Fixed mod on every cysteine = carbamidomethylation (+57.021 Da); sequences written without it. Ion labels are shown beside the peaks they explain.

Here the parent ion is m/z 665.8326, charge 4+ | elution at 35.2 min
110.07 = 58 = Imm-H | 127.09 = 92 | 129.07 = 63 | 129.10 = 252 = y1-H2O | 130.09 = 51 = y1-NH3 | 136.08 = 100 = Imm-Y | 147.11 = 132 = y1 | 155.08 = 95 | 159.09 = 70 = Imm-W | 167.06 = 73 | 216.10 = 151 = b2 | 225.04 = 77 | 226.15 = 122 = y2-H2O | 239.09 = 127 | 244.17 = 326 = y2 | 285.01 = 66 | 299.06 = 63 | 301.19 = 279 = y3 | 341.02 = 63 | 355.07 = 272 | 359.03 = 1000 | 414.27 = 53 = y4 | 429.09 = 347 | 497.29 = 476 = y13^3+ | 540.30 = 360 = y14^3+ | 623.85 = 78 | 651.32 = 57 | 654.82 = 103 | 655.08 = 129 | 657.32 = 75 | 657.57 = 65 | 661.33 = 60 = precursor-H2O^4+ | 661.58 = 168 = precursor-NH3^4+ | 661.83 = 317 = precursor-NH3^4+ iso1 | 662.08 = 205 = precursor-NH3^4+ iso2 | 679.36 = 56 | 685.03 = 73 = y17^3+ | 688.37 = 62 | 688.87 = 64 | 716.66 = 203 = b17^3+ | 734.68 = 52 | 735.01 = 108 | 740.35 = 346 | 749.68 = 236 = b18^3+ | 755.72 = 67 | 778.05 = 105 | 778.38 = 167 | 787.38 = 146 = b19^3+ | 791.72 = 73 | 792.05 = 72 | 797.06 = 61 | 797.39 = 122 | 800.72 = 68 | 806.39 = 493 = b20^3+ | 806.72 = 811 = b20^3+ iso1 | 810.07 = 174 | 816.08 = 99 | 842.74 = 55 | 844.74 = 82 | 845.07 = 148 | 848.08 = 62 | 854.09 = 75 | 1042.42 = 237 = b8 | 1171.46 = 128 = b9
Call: TNYNDRYDEIRRHWGGNVLGPK [0.90]
Chemical formula: C116H174N38O35; Monoisotopic mass: 2659.3004 Da; Precursor error: +0.3 ppm; Protein: Large ribosomal subunit protein eL8 (RPL7A, P62424); Measured neutral mass: 2659.301 Da; Order not shown by the fragments: T1-N2, Y3-D5, R6-D8, I10-N17

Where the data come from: The sample under study is from Homo sapiens. Conditions of this sample: treatment: untreated. Peptides were generated by digestion with trypsin. Fragmentation was carried out by HCD, with Orbitrap Exploris 240 as the instrument.